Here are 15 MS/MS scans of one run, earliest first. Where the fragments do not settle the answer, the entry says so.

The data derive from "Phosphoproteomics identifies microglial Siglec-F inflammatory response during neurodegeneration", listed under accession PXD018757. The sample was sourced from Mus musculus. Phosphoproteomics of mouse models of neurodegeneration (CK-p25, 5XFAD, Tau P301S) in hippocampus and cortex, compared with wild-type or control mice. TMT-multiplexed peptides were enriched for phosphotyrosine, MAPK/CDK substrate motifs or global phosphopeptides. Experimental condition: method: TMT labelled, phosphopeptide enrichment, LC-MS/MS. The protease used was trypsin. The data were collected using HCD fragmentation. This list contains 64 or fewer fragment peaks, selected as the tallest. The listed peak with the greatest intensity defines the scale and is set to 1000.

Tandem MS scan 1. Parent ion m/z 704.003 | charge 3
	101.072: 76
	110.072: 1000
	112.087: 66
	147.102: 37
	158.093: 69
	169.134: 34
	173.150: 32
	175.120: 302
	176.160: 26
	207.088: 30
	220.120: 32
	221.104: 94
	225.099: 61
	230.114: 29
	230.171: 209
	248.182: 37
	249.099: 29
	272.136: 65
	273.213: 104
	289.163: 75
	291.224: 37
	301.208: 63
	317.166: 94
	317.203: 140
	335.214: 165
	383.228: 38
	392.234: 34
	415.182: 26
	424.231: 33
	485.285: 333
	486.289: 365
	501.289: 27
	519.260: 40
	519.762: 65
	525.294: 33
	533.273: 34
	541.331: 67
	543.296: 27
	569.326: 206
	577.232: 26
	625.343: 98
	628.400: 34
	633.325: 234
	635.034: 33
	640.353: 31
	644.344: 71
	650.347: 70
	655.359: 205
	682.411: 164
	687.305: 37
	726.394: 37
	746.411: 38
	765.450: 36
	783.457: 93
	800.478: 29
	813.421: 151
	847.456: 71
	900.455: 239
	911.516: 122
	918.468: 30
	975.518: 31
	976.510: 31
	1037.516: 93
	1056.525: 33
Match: [+229.1629]-AGAGM[+15.9949]ITQHSSTAS[+79.9663]PVNR
Probability: 95%
Calculated mass: 2108.9877 Da; Cleavages seen: 9 of 17; Protein: SAFB-like transcription modulator (Sltm, Q8CH25); Protein positions: 986-1003; Observed mass: 2108.987 Da
Fragment ions:
Imm-Q: 101.072
Imm-H: 110.072
Imm-R-17: 112.087
y1-17: 158.093
y1: 175.120
int HS-18: 207.088
int HS: 225.099
int TQ: 230.114
whole tag: 230.171
y2-17: 272.136
a1: 273.213
y2: 289.163
b1: 301.208
y4: 485.285
b4: 486.289
y10-98(2+): 519.260
b5-64: 569.326
y6-98: 625.343
b5: 633.325
b6-64: 682.411
y7-98: 726.394
b6: 746.411
b7-64: 783.457
y8-98: 813.421
b7: 847.456
y9-98: 900.455
b8-64: 911.516
b8: 975.518
y10-98: 1037.516

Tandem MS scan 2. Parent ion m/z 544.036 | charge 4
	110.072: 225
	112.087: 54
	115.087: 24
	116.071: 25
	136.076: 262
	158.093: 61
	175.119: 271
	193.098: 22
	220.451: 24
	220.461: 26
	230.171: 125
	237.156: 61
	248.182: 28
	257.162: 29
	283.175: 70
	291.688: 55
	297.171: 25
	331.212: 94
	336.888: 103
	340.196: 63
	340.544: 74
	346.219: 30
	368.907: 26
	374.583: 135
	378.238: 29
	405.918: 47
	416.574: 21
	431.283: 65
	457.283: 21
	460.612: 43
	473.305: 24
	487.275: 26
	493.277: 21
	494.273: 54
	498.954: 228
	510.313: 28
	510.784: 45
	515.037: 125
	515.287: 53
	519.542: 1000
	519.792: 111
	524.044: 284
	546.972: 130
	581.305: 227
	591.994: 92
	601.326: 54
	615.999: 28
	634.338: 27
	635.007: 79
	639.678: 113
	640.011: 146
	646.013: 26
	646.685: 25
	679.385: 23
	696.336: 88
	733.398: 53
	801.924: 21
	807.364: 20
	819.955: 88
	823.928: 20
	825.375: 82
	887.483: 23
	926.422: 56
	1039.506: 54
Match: [+229.1629]-SRHS[+79.9663]K[+229.1629]LTEDSGYVR
Probability: 99%
Calculated mass: 2172.1094 Da; Cleavages seen: 8 of 13; Protein: A-kinase anchor protein 5 (Akap5, D3YVF0); Protein positions: 133-146; Observed mass: 2172.115 Da
Fragment ions:
Imm-H: 110.072
Imm-R-17: 112.087
Imm-Y: 136.076
y1-17: 158.093
y1: 175.119
whole tag: 230.171
b2(2+): 237.156
y2-17: 257.162
b3-17(2+): 297.171
b4-98(2+): 340.196
b6(3+): 416.574
b2: 473.305
y4: 494.273
precursor-98(4+): 519.542
precursor-98(4+) M+1: 519.792
y5: 581.305
b4-98: 679.385
y6: 696.336
y11-98(2+): 733.398
y12-98(2+): 801.924
y7-18: 807.364
b11-98(2+): 819.955
y7: 825.375
y8: 926.422
y9: 1039.506

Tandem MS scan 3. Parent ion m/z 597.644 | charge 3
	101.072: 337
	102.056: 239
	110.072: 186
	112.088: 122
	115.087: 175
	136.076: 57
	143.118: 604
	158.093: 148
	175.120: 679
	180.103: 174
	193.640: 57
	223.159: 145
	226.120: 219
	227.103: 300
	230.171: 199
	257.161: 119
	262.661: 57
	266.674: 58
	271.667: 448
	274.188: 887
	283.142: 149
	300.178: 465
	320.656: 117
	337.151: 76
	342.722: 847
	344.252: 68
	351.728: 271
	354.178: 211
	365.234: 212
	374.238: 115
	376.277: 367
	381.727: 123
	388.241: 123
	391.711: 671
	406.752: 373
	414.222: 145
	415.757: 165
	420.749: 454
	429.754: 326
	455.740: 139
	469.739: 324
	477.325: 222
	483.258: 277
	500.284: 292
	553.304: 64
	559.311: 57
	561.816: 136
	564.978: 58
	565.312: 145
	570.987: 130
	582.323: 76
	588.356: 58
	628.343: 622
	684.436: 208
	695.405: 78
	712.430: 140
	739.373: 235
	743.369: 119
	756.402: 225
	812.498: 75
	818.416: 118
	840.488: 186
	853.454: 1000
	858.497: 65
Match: [+229.1629]-RSS[+79.9663]GLQPQGAPEVR
Probability: 80%
Alternative assignments: [+229.1629]-RS[+79.9663]SGLQPQGAPEVR, probability 15%
Protein: Kinesin family member 13B (Kif13b, A0A286YCV9); Protein positions: 1797-1810; Observed mass: 1789.910 Da
Fragment ions under the best match:
Imm-Q: 101.072
Imm-E: 102.056
Imm-R-17: 112.088
y1-17: 158.093
y1: 175.120
b1(2+): 193.640
int QP: 226.120
int PE: 227.103
whole tag: 230.171
y2-17: 257.161
b3-98(2+): 271.667
y2: 274.188
int PQG: 283.142
b4-98(2+): 300.178
b3(2+): 320.656
int QPQ: 354.178
b6-98(2+): 420.749
b6(2+): 469.739
y4-17: 483.258
y4: 500.284
b9-98(2+): 561.816
y6: 628.343
b5-98: 712.430
y7-17: 739.373
y7: 756.402
b6-98: 840.488
y8: 853.454

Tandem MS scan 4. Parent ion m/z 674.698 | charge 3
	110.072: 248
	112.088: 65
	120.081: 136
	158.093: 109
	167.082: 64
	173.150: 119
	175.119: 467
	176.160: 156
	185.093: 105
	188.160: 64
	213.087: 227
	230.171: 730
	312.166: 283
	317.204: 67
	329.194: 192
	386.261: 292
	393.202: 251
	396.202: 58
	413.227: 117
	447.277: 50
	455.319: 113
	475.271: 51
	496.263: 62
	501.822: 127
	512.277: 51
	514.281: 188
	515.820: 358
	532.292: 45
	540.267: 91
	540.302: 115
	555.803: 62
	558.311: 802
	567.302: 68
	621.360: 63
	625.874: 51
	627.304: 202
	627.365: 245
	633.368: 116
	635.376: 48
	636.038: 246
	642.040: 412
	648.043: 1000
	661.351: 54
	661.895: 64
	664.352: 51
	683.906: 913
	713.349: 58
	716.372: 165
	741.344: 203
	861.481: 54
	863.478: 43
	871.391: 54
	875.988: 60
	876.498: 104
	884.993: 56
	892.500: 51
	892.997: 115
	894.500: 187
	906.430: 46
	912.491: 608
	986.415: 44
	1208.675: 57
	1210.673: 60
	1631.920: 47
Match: [+229.1629]-SGTT[+79.9663]PK[+229.1629]PVTNATPGR
Probability: 98%
Calculated mass: 2021.0713 Da; Cleavages seen: 8 of 14; Observed mass: 2021.072 Da
Fragment ions:
Imm-R-17: 112.088
y1-17: 158.093
y1: 175.119
whole tag: 230.171
y3-17: 312.166
b1: 317.204
y3: 329.194
a3: 447.277
b3: 475.271
b6(2+): 555.803
b4-98: 558.311
y10(2+): 635.376
precursor-98(3+): 642.040
y11(2+): 683.906
y7: 716.372
y9: 912.491

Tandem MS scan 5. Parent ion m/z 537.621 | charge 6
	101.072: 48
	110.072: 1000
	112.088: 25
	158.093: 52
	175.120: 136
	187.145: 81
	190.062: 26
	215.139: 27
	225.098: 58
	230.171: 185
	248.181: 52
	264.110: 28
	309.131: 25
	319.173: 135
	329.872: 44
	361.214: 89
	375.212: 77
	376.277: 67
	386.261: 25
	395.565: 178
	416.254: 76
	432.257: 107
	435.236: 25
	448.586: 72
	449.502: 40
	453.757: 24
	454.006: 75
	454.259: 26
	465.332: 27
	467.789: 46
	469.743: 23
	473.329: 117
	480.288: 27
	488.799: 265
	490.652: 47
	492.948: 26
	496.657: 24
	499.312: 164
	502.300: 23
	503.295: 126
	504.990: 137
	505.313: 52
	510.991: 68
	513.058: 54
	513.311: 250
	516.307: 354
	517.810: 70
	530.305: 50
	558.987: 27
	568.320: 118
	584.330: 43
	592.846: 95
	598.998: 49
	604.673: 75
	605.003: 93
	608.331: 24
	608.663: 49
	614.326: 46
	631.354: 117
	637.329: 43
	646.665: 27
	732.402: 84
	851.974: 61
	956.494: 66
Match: [+229.1629]-EK[+229.1629]DRQS[+79.9663]PLHGNHITISHTQAIGSR
Probability: 98%
Calculated mass: 3219.6668 Da; Cleavages seen: 11 of 23; Protein: Glucocorticoid-induced transcript 1 protein (Glcci1, Q8K3I9); Protein positions: 243-266; Observed mass: 3219.682 Da
Fragment ions:
Imm-Q: 101.072
Imm-H: 110.072
Imm-R-17: 112.088
y1-17: 158.093
y1: 175.120
whole tag: 230.171
int HGN: 309.131
y3: 319.173
b4(3+): 329.872
b3(2+): 416.254
y4: 432.257
y8(2+): 435.236
y9-18(2+): 469.743
y5: 503.295
b6-98(2+): 592.846
y6-17: 614.326
y6: 631.354
b12(3+): 646.665
y7: 732.402
b11-98(2+): 851.974
y9: 956.494

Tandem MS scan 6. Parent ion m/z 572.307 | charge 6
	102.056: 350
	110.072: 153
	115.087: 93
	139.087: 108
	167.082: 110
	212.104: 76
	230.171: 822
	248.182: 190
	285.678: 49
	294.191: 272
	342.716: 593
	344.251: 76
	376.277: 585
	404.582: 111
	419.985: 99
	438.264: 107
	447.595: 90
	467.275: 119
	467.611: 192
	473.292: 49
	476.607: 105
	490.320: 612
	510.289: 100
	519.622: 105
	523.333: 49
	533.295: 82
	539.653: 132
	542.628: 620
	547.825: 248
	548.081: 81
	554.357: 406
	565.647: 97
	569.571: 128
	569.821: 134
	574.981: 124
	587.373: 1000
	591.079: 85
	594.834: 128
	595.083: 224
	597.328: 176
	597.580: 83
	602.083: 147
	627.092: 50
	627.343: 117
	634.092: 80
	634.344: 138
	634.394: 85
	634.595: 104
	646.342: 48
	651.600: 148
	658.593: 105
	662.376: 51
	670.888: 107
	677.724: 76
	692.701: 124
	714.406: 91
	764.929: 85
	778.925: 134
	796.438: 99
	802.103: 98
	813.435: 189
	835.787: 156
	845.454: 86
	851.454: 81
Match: [+229.1629]-RPNK[+229.1629]QEESES[+79.9663]PVDRPLTENPPNK[+229.1629]
Probability: 90%
Calculated mass: 3427.7705 Da; Cleavages seen: 8 of 22; Protein: SRSF protein kinase 1 (Srpk1, O70551); Protein positions: 302-324; Observed mass: 3427.798 Da
Fragment ions:
Imm-E: 102.056
whole tag: 230.171
y3-17(2+): 285.678
y3(2+): 294.191
y4(2+): 342.716
y1: 376.277
b6(3+): 404.582
b7(3+): 447.595
y2-17: 473.292
b8(3+): 476.607
y2: 490.320
b9(3+): 519.622
y3: 587.373
b7-17(2+): 662.376
b7(2+): 670.888
b8(2+): 714.406
b9(2+): 778.925
y12-17(2+): 796.438
b10-98(2+): 813.435

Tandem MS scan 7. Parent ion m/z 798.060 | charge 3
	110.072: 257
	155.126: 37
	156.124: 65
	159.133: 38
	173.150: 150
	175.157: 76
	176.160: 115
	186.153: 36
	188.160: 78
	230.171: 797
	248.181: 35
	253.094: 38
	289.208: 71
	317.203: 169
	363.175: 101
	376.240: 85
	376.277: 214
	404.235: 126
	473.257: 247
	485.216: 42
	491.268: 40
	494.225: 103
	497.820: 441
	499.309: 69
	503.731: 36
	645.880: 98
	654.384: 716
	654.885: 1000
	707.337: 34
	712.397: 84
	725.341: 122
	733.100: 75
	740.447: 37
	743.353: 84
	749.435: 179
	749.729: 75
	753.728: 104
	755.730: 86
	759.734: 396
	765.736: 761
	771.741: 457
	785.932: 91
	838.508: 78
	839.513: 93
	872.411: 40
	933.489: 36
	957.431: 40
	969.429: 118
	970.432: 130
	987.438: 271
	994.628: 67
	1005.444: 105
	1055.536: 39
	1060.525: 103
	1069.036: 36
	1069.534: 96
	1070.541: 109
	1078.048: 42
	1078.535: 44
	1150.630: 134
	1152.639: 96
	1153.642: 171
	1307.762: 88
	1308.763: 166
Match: [+229.1629]-SSS[+79.9663]HDFDPTDSSSK[+229.1629]K[+229.1629]
Probability: 95%
Calculated mass: 2391.1564 Da; Cleavages seen: 5 of 14; Protein: Rho guanine nucleotide exchange factor 12 (Arhgef12, Q8R4H2); Protein positions: 39-53; Observed mass: 2391.158 Da
Fragment ions:
Imm-H: 110.072
whole tag: 230.171
a1: 289.208
b1: 317.203
b5-98(2+): 363.175
a2: 376.240
y1: 376.277
b2: 404.235
b3-98: 473.257
b7-98(2+): 494.225
y5(2+): 497.820
y8(2+): 654.384
y8(2+) M+1: 654.885
b5-98: 725.341
b6-98: 872.411
b7-98: 987.438
y5: 994.628
y8: 1307.762

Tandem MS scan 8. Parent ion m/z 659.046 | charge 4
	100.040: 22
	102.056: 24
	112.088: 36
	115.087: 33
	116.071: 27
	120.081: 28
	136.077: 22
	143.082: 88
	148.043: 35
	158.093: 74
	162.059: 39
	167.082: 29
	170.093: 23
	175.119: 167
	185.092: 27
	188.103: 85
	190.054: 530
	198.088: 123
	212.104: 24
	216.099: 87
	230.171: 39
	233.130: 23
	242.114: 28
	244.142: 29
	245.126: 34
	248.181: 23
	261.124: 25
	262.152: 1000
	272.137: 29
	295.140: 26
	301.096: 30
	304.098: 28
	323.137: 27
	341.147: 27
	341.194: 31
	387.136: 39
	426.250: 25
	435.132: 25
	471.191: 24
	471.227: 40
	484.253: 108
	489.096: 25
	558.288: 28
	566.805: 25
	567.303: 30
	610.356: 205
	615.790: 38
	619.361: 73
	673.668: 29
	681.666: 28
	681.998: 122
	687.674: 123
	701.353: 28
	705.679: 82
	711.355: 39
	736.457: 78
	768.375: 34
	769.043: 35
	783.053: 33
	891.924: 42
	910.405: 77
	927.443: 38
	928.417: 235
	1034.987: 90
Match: [+42.0106]-M[+15.9949]NTAPSRPSPT[+79.9663]RRDPYSFGDSR
Probability: 30%
Alternative assignments: [+42.0106]-M[+15.9949]NTAPSRPS[+79.9663]PTRRDPYSFGDSR, probability 30%; [+42.0106]-M[+15.9949]NTAPSRPSPTRRDPYS[+79.9663]FGDSR, probability 15%; [+42.0106]-M[+15.9949]NTAPS[+79.9663]RPSPTRRDPYSFGDSR, probability 5%; something else, probability 20%
Protein: Nuclear receptor coactivator 5 (Ncoa5, Q91W39); Protein positions: 1-22; Observed mass: 2632.155 Da
Fragment ions under the best match:
Imm-R-17: 112.088
Imm-F: 120.081
Imm-Y: 136.077
y1-17: 158.093
a1: 162.059
int PS-18: 167.082
y1: 175.119
int PS: 185.092
int NT-28: 188.103
b1: 190.054
int NT-18: 198.088
int NT: 216.099
int PY-28: 233.130
y2-18: 244.142
y2-17: 245.126
int PY: 261.124
y2: 262.152
int RD: 272.137
b2: 304.098
b3-64: 341.147
int PSR: 341.194
b3-18: 387.136
y13-98(2+): 768.375
y8-18: 910.405
y8: 928.417

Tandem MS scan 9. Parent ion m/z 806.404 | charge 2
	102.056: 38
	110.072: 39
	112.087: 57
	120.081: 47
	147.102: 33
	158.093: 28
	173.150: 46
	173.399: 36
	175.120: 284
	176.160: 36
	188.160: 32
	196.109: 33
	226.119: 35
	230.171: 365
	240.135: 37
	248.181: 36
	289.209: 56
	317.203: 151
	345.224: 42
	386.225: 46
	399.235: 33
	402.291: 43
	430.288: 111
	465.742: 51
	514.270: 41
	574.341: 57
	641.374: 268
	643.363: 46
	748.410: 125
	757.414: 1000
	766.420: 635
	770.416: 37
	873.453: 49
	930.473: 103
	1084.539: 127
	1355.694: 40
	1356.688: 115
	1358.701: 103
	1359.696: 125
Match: [+229.1629]-SLSGS[+79.9663]TEGPAAAVR
Probability: 85%
Alternative assignments: [+229.1629]-SLSGST[+79.9663]EGPAAAVR, probability 15%
Calculated mass: 1610.7868 Da; Cleavages seen: 7 of 13; Protein: MKIAA4127 protein (Bltp3a, Q570Z6); Protein positions: 855-868; Observed mass: 1610.793 Da
Fragment ions under the best match:
Imm-E: 102.056
Imm-R-17: 112.087
y1-17: 158.093
y1: 175.120
int GPA: 226.119
whole tag: 230.171
int PAA: 240.135
a1: 289.209
b1: 317.203
y3: 345.224
y4-17: 399.235
a2: 402.291
b2: 430.288
b4: 574.341
y7: 641.374
b5-98: 643.363
precursor-98(2+): 757.414
y8: 770.416
b7-98: 873.453
b8-98: 930.473
y12-98: 1084.539

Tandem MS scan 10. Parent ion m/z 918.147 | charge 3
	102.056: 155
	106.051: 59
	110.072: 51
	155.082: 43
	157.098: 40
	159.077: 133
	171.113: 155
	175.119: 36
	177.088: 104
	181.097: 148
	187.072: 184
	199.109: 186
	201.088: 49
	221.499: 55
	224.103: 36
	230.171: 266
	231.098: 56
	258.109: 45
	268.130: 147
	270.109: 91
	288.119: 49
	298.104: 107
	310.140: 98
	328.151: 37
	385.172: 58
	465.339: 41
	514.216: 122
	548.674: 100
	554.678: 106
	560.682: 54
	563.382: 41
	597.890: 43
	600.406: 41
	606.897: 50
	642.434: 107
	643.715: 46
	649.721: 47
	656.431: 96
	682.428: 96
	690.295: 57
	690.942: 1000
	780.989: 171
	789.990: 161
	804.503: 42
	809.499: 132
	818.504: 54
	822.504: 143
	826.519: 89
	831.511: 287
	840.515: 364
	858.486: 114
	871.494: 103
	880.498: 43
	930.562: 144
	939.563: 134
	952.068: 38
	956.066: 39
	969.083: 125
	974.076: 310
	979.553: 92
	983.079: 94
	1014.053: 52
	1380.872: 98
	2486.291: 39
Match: [+229.1629]-ITRK[+229.1629]PASVS[+79.9663]PTTPTSPTEGEAS
Probability: 98%
Calculated mass: 2751.4098 Da; Cleavages seen: 7 of 21; Protein: Cytoplasmic dynein 1 light intermediate chain 1 (Dync1li1, Q8R1Q8); Protein positions: 502-523; Observed mass: 2751.419 Da
Fragment ions:
Imm-E: 102.056
y1: 106.051
y2-18: 159.077
y2: 177.088
whole tag: 230.171
int GEA: 258.109
y3-18: 288.119
int PTE-18: 310.140
int PTE: 328.151
int PTEG: 385.172
int PTEGE: 514.216
b6(2+): 563.382
b7-18(2+): 597.890
b3: 600.406
b7(2+): 606.897
b8(2+): 656.431
y7: 690.295
b9-98(2+): 690.942
b11-98(2+): 789.990
b12-98(2+): 840.515
b12-18(2+): 880.498
b14-98(2+): 939.563
b14-18(2+): 979.553
b15-98(2+): 983.079
b9-98: 1380.872

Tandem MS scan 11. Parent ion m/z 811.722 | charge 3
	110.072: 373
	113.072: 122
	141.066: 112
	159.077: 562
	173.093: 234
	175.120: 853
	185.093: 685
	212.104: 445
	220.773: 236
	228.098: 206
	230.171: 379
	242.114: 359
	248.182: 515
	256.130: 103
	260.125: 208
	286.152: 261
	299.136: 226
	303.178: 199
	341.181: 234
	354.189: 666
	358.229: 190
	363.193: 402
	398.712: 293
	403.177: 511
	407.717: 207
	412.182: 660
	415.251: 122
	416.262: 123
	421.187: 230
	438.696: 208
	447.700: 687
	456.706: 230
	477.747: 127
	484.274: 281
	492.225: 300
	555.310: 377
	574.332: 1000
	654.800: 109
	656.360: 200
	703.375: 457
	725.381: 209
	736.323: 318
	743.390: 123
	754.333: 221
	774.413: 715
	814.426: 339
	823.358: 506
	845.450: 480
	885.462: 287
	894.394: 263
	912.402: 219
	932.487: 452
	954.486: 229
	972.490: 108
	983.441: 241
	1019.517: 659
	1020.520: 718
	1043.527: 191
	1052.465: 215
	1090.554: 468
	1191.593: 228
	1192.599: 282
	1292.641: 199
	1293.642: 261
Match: [+229.1629]-QGS[+79.9663]ATSAASATTASSAAEGTLQR
Probability: 99%
Calculated mass: 2432.1383 Da; Cleavages seen: 17 of 22; Protein: Dual specificity protein phosphatase 15 (Dusp15, Q8R4V2); Protein positions: 177-199; Observed mass: 2432.144 Da
Fragment ions:
int SA-18: 141.066
int SA: 159.077
int AT: 173.093
y1: 175.120
whole tag: 230.171
int ATS-18: 242.114
int ATS: 260.125
y2-17: 286.152
y2: 303.178
b1: 358.229
b2: 415.251
y3: 416.262
b3-98: 484.274
b4-98: 555.310
y5: 574.332
b5-98: 656.360
y6: 703.375
b5-18: 736.323
b6-98: 743.390
b5: 754.333
y7: 774.413
b7-98: 814.426
b6-18: 823.358
y8: 845.450
b8-98: 885.462
b7-18: 894.394
b7: 912.402
y9: 932.487
b9-98: 972.490
b8: 983.441
y10: 1019.517
y10 M+1: 1020.520
b10-98: 1043.527
b9-18: 1052.465
y11: 1090.554
y12: 1191.593
y12 M+1: 1192.599
y13: 1292.641
y13 M+1: 1293.642

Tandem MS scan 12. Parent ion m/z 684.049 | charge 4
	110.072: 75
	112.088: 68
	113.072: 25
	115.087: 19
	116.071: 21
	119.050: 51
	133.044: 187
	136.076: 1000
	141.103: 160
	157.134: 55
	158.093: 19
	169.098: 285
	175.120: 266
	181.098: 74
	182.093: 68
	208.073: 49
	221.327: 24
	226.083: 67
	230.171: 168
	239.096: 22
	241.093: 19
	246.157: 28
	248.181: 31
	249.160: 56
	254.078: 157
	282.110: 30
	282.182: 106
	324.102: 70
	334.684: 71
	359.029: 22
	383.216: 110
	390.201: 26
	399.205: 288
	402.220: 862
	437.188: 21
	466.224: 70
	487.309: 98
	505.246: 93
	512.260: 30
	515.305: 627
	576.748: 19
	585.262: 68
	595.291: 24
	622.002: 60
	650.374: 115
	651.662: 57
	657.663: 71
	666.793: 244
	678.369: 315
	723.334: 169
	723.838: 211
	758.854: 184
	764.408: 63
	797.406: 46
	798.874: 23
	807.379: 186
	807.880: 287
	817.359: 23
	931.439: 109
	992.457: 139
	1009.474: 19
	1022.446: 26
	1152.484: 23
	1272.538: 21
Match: [+229.1629]-GDIYC[+57.0215]S[+79.9663]DPALYC[+57.0215]PDEREHAR
Probability: 99%
Calculated mass: 2732.1563 Da; Cleavages seen: 15 of 19; Protein: Brain-enriched guanylate kinase-associated protein (Begain, Q68EF6); Protein positions: 224-243; Observed mass: 2732.167 Da
Fragment ions:
Imm-H: 110.072
Imm-R-17: 112.088
Imm-C(cam): 133.044
Imm-Y: 136.076
int PA-28: 141.103
y1-17: 158.093
int PA: 169.098
y1: 175.120
whole tag: 230.171
y2: 246.157
int PAL: 282.182
int YC[+57.0215]: 324.102
y5(2+): 334.684
y3: 383.216
y6-18(2+): 390.201
y6(2+): 399.205
b2: 402.220
int IYC[+57.0215]: 437.188
a3: 487.309
y8(2+): 505.246
y4: 512.260
b3: 515.305
y9-17(2+): 576.748
y9(2+): 585.262
a4: 650.374
y10(2+): 666.793
b4: 678.369
y11(2+): 723.334
y11(2+) M+1: 723.838
y12(2+): 758.854
y6: 797.406
y13-17(2+): 798.874
y13(2+): 807.379
y13(2+) M+1: 807.880
y8-17: 992.457
b7-98: 1022.446
y9-17: 1152.484

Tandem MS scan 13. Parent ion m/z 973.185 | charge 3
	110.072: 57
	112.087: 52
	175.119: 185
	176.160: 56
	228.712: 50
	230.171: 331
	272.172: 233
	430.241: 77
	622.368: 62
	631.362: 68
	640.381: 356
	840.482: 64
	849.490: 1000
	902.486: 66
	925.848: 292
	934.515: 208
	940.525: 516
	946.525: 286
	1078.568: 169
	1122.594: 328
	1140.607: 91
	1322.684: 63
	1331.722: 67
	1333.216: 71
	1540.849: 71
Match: [+229.1629]-TGYETSK[+229.1629]K[+229.1629]DPSQTS[+79.9663]PLGTPR
Probability: 75%
Alternative assignments: [+229.1629]-TGYETSK[+229.1629]K[+229.1629]DPS[+79.9663]QTSPLGTPR, probability 5%; something else, probability 20%
Observed mass: 2916.533 Da
Fragment ions under the best match:
Imm-R-17: 112.087
y1: 175.119
whole tag: 230.171
y2: 272.172
y4: 430.241
y6-18: 622.368
y6: 640.381
b9-18(2+): 840.482
b9(2+): 849.490
precursor-98(3+): 940.525
y11-98: 1122.594

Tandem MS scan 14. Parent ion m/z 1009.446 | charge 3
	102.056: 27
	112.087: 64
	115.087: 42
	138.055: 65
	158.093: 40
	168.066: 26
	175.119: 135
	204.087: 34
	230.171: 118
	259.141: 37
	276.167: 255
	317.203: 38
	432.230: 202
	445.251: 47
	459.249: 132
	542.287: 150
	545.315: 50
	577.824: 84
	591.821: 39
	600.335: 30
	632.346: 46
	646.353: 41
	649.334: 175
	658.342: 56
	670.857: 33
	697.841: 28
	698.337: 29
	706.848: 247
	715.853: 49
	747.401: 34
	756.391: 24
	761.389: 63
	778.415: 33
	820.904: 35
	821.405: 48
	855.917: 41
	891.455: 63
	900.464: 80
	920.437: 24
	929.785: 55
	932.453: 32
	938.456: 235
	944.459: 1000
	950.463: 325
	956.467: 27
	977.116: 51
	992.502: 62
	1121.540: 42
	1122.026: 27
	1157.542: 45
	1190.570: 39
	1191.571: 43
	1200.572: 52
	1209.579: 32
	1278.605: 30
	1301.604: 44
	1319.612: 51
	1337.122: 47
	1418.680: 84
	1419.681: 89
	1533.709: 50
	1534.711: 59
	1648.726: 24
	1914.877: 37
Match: [+229.1629]-SDISERPS[+79.9663]VDDVES[+79.9663]ETGSTGALETR
Probability: 99%
Calculated mass: 3025.3005 Da; Cleavages seen: 13 of 24; Observed mass: 3025.316 Da
Fragment ions:
Imm-E: 102.056
Imm-R-17: 112.087
y1-17: 158.093
y1: 175.119
whole tag: 230.171
y2-17: 259.141
y2: 276.167
b1: 317.203
b2: 432.230
b6(2+): 459.249
b8-98(2+): 542.287
b3: 545.315
b9-98(2+): 591.821
b4: 632.346
y6: 646.353
b10-98(2+): 649.334
b11-98(2+): 706.848
y7: 747.401
b5: 761.389
b13-98(2+): 820.904
b13-98(2+) M+1: 821.405
y9: 891.455
b6-17: 900.464
y10: 992.502
y11: 1121.540
y12-98: 1190.570
y12-98 M+1: 1191.571
y13-98: 1319.612
y14-98: 1418.680
y14-98 M+1: 1419.681
y15-98: 1533.709
y15-98 M+1: 1534.711
y16-98: 1648.726

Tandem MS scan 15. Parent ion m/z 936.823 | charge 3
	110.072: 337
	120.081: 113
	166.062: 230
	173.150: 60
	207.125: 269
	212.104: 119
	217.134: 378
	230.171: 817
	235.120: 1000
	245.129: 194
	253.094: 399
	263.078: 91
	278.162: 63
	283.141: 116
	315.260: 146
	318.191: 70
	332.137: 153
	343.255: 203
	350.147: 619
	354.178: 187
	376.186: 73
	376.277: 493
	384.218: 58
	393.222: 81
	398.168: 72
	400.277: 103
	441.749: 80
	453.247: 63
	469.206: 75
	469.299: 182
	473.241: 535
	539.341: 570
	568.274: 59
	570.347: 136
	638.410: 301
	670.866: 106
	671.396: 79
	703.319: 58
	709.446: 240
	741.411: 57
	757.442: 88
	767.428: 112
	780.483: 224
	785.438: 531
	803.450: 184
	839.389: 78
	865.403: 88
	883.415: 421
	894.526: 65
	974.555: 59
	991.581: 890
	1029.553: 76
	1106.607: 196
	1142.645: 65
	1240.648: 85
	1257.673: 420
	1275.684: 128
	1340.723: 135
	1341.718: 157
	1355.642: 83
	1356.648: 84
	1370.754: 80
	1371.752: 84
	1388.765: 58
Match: [+229.1629]-IGS[+79.9663]TTNPFLDIPHDPNAAVYK[+229.1629]
Probability: 80%
Alternative assignments: [+229.1629]-IGST[+79.9663]TNPFLDIPHDPNAAVYK[+229.1629], probability 15%
Protein: PH and SEC7 domain-containing protein 3 (Psd3, Q2PFD7); Protein positions: 757-777; Observed mass: 2807.447 Da
Fragment ions under the best match:
Imm-H: 110.072
Imm-F: 120.081
int PH-28: 207.125
int NP: 212.104
int PF-28: 217.134
whole tag: 230.171
int PH: 235.120
int PF: 245.129
int HD: 253.094
int PNA: 283.141
a1: 315.260
b1: 343.255
int PHD: 350.147
int PNAA: 354.178
int FLD: 376.186
y1: 376.277
int DPNA: 398.168
b2: 400.277
int PNAAV: 453.247
b3-98: 469.299
int PFLD: 473.241
y2: 539.341
b4-98: 570.347
y3: 638.410
y10(2+): 670.866
b5-98: 671.396
y4: 709.446
y5: 780.483
b6-98: 785.438
b6-18: 865.403
b6: 883.415
y6: 894.526
y7-17: 974.555
y7: 991.581
b8-98: 1029.553
y8: 1106.607
b9-98: 1142.645
b10-98: 1257.673
y10: 1340.723
y10 M+1: 1341.718
b10: 1355.642
b10 M+1: 1356.648
b11-98: 1370.754
b11-98 M+1: 1371.752